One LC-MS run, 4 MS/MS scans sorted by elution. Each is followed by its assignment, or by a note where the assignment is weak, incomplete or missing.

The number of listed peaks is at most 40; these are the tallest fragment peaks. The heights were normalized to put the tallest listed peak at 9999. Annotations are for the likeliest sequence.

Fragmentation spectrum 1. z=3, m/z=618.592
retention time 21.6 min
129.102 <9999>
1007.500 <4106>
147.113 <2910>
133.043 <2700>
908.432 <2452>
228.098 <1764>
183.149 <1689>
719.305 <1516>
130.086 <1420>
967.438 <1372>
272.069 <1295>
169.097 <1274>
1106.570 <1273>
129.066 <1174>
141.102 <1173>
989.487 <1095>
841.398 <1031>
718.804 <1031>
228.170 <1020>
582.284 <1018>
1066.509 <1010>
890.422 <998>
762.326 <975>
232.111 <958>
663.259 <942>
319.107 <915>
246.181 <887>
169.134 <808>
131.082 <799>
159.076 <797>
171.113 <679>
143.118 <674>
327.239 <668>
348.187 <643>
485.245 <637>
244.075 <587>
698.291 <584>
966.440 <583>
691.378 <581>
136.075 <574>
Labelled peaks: 147.113 y1, 348.187 y3, 485.245 y4, 841.398 y7, 718.804 y12++, 159.076 b2, 319.107 b3, 129.102 y1-H2O, 130.086 y1-NH3, 131.082 a2, 133.043 imm. C(cam), 719.305 y12++ M+1
Suggested sequence: TGC[Carbamidomethyl]VAVDQC[Carbamidomethyl]PC[Carbamidomethyl]VHNSK with a sodium ion in place of a proton (+21.982 Da) (unlocalised)
ID confidence: 0.40

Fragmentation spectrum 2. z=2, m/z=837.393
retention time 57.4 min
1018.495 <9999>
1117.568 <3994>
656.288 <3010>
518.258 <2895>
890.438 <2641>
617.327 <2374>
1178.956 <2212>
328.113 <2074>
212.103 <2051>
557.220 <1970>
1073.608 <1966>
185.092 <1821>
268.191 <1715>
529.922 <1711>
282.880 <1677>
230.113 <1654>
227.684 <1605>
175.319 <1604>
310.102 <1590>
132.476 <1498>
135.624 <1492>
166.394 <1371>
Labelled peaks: 518.258 y4, 617.327 y5, 890.438 y7, 1018.495 y9, 1117.568 y10, 328.113 b3, 557.220 b5, 656.288 b6, 310.102 b3-H2O, 185.092 a2, 212.103 int TQ-H2O, 230.113 int TQ
Suggested sequence: DPN[Deamidated]TQVGAC[Carbamidomethyl]IVNQEK
ID confidence: 0.85
Mods: deamidation on N3 and carbamidomethylation on C9 | Explained intensity: 68% | Bond coverage: 6 of 14 | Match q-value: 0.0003

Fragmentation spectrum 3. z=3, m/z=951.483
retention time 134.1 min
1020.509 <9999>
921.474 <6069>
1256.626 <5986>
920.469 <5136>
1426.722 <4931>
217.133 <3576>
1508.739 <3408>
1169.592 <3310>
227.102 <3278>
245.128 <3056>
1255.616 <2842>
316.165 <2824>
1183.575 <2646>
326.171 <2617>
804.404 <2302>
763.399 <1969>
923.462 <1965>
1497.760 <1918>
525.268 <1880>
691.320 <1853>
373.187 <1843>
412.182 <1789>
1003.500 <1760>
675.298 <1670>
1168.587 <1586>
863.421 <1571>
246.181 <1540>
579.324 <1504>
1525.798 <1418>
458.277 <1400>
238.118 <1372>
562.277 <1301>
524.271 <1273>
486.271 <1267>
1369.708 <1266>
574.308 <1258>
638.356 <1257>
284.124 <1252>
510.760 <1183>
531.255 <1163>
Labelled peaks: 1169.592 y12, 1183.575 b12
Suggested sequence: DIYGGSYGSLGLTGDLIASSFGKSATADK selected as M+1
ID confidence: 0.60
Not ruled out: DSNSLAYYNMSNGSVIHLALKERGGR, probability 0.15

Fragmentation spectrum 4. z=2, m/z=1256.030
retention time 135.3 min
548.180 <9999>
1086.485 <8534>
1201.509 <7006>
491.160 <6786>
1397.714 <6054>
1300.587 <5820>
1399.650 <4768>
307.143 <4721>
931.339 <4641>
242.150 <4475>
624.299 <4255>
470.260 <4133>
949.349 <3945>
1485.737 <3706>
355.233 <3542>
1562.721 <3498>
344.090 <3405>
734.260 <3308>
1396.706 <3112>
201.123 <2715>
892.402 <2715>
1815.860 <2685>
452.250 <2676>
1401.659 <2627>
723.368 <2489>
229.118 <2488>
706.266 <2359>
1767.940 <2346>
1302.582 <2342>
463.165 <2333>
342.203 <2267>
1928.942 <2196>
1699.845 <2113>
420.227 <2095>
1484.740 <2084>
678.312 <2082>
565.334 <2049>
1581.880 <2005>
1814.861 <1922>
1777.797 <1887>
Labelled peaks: 307.143 y2, 420.227 y3, 678.312 y5, 892.402 y7, 1086.485 y9, 1201.509 y10, 1300.587 y11, 1399.650 y12, 1562.721 y13, 1777.797 y15, 344.090 b3, 491.160 b4, 548.180 b5, 734.260 b6, 949.349 b8, 931.339 b8-H2O, 463.165 a4, 706.266 a6, 201.123 int VE-CO, 229.118 int VE
Suggested sequence: C[Pyro-carbamidomethyl]EAFGWNTYVVDGHDVEELC[Carbamidomethyl]K
ID confidence: 0.70

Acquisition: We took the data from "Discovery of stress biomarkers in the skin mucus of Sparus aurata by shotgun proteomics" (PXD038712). Taxonomy: Sparus aurata. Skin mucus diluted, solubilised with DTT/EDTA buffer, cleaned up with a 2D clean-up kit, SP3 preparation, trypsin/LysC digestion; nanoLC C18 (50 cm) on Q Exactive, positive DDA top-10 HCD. Experimental condition: material: skin mucus; treatment: hypoxia. Proteolytic enzyme: trypsin. Acquired on Q Exactive.